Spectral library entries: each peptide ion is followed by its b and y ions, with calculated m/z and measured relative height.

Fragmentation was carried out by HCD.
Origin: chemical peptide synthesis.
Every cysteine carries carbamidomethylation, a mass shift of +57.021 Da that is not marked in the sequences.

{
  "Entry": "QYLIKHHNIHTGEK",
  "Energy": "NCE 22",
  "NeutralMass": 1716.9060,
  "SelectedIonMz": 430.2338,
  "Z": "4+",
  "peaks": [[476.269,999,"y12+++"],[468.238,569,"y8++"],[438.574,559,"y11+++"],[358.181,549,"y9+++"],[536.768,509,"y9++"],[530.623,470,"y13+++"],[434.225,440,"y4"],[400.879,330,"y10+++"],[524.607,330,"b13+++"],[312.495,180,"y8+++"],[571.283,170,"y5"],[600.815,170,"y10++"],[147.113,160,"y1"],[286.145,130,"y5++"],[333.177,130,"y3"],[657.357,130,"y11++"],[292.129,110,"b2"],[405.213,100,"b3"],[217.616,80,"y4++"],[399.709,70,"y7++"],[383.217,50,"b9+++"],[342.687,40,"y6++"],[684.367,40,"y6"],[428.904,30,"b10+++"],[518.297,30,"b4"]]
}

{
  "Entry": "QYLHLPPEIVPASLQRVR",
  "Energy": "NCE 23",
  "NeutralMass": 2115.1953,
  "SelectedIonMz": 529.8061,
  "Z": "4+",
  "peaks": [[487.956,999,"y13+++"],[463.780,939,"y8++"],[682.904,370,"y12++"],[569.856,220,"y10++"],[513.314,200,"y9++"],[655.356,190,"b5"],[731.430,170,"y13++"],[309.523,120,"y8+++"],[634.378,100,"y11++"],[546.298,70,"b9++"],[455.605,60,"y12+++"],[376.708,50,"b6++"],[489.756,50,"b8++"],[542.272,50,"b4"],[609.032,50,"y16+++"],[342.545,40,"y9+++"],[1091.588,40,"b9"],[328.182,30,"b5++"],[663.386,30,"y17+++"],[978.504,30,"b8"],[595.832,20,"b10++"],[175.119,10,"y1"],[571.337,10,"y15+++"],[787.972,10,"y14++"]]
}

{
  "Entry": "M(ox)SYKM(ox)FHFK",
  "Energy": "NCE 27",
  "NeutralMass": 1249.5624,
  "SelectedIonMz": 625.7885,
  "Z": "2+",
  "peaks": [[294.181,999,"y2"],[552.736,659,"b8++"],[479.202,609,"b7++"],[147.113,549,"y1"],[853.439,480,"y6"],[957.396,480,"b7"],[235.075,400,"b2"],[552.271,340,"y8++"],[398.138,320,"b3"],[1016.502,310,"y7"],[578.309,280,"y4"],[1104.464,280,"b8"],[508.755,250,"y7++"],[725.344,250,"y5"],[820.337,190,"b6"],[1103.534,190,"y8"],[427.223,170,"y6++"],[431.240,160,"y3"]]
}

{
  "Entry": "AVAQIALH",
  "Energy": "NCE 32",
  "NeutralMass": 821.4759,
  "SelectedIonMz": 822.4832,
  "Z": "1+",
  "peaks": [[156.077,999,"y1"],[340.198,649,"y3"],[370.208,639,"b4"],[269.161,559,"y2"],[483.293,519,"b5"],[554.330,519,"b6"],[453.282,400,"y4"],[171.113,340,"b2"],[667.414,320,"b7"],[242.150,280,"b3"],[581.341,160,"y5"],[652.378,150,"y6"]]
}

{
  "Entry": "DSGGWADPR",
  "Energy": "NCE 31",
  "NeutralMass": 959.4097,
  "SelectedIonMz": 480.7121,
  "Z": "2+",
  "peaks": [[272.172,999,"y2"],[758.358,130,"y7"],[458.236,80,"y4"],[701.337,70,"y6"],[644.315,60,"y5"],[203.066,50,"b2"],[317.109,50,"b4"],[175.119,40,"y1"],[387.199,20,"y3"],[503.188,20,"b5"]]
}

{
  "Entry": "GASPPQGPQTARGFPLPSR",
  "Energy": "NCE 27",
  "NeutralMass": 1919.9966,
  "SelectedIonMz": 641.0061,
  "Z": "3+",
  "peaks": [[804.934,999,"y15++"],[853.460,432,"y16++"],[692.378,270,"y13++"],[756.408,162,"y14++"],[663.867,81,"y12++"],[216.098,54,"b3"],[896.976,54,"y17++"],[129.066,27,"b2"]]
}

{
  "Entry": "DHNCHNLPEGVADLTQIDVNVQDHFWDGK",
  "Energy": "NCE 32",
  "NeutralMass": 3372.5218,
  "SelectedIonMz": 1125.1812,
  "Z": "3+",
  "peaks": [[891.353,999,"b7"],[730.305,929,"b13++"],[1459.660,440,"y12"],[587.738,340,"b10++"],[789.368,330,"y6"],[1245.565,330,"y10"],[778.269,320,"b6"],[505.241,280,"y4"],[637.273,280,"b11++"],[1344.633,280,"y11"],[204.134,260,"y2"],[672.791,260,"b12++"],[786.847,260,"b14++"],[1572.744,260,"y13"],[253.093,240,"b2"],[652.309,240,"y5"],[1015.455,240,"b18++"],[901.400,220,"b16++"],[904.395,200,"y7"],[1032.453,200,"y8"],[837.370,190,"b15++"],[1273.538,180,"b11"],[319.161,170,"y3"],[1117.448,140,"b9"],[1131.522,140,"y9"],[957.942,130,"b17++"],[1242.095,110,"y22++"],[527.167,100,"b4"],[664.226,100,"b5"],[367.136,80,"b3"],[1801.850,80,"y15"],[147.113,70,"y1"],[446.180,70,"b7++"],[559.228,70,"b9++"],[1700.803,70,"y14"],[1051.003,60,"y18++"],[1174.469,60,"b10"],[494.706,40,"b8++"],[988.405,40,"b8"],[1064.990,40,"b19++"],[1171.545,40,"b21++"],[1298.638,40,"y23++"],[1361.617,40,"b24++"],[1673.734,40,"b15"],[389.638,30,"b6++"],[850.905,30,"y14++"],[1122.011,30,"b20++"],[1235.574,30,"b22++"]]
}

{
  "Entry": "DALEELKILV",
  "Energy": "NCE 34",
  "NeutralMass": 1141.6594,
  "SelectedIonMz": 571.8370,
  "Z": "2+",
  "peaks": [[187.071,999,"b2"],[912.504,889,"b8"],[118.086,619,"y1"],[231.170,589,"y2"],[300.155,579,"b3"],[671.325,500,"b6"],[843.519,420,"y7"],[558.241,410,"b5"],[714.476,410,"y6"],[472.349,330,"y4"],[585.433,270,"y5"],[429.198,230,"b4"],[799.420,200,"b7"],[1025.588,160,"b9"],[478.805,80,"y8++"],[956.603,80,"y8"],[400.213,60,"b7++"],[344.254,40,"y3"],[456.755,20,"b8++"]]
}

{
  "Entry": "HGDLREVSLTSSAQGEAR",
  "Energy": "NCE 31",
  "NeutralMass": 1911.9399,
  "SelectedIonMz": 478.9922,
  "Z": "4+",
  "peaks": [[432.220,999,"y4"],[560.279,639,"y5"],[504.267,599,"b9++"],[447.725,400,"b8++"],[554.791,400,"b10++"],[246.156,350,"y2"],[598.307,190,"b11++"],[631.316,180,"y6"],[175.119,160,"y1"],[641.823,110,"b12++"],[310.115,100,"b3"],[375.199,80,"y3"],[718.348,80,"y7"],[195.088,70,"b2"],[280.643,70,"y5++"],[404.209,70,"b7++"],[805.380,60,"y8"],[1007.527,60,"b9"],[677.341,50,"b13++"],[894.443,40,"b8"],[370.196,30,"b10+++"],[212.103,20,"b4++"],[316.162,20,"y6++"],[807.411,20,"b7"]]
}

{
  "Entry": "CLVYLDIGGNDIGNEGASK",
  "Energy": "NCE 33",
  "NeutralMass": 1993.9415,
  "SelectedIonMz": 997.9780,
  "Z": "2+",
  "peaks": [[373.190,999,"b3"],[274.122,979,"b2"],[1118.507,579,"y12"],[662.310,410,"y7"],[1346.618,280,"y14"],[775.394,250,"y8"],[1231.591,210,"y13"],[491.246,200,"y5"],[1061.486,170,"y11"],[362.203,160,"y4"],[536.254,160,"b4"],[1459.702,140,"y15"],[764.365,110,"b6"],[234.145,90,"y2"],[605.289,90,"y6"],[890.421,90,"y9"],[1622.766,80,"y16"],[649.338,60,"b5"],[1004.464,60,"y10"],[305.182,30,"y3"],[147.113,20,"y1"],[877.449,20,"b7"],[1721.834,20,"y17"]]
}